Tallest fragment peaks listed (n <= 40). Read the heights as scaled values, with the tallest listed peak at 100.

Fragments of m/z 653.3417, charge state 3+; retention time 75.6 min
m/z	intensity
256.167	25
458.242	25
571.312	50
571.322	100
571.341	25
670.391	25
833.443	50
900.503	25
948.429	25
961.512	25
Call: GALAGAADVAEAGAYVPLADR
Probability correct: 60%
Alternatives: another sequence or form - 40%
Fragment assignments:
571.32  y5
670.39  y6
833.44  y7
961.51  y9
256.17  int ALA

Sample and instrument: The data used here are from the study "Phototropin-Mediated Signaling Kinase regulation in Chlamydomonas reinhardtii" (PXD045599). Source organism: Chlamydomonas reinhardtii. The enzyme used for digestion was trypsin. Tandem mass spectra were obtained on TripleTOF 5600.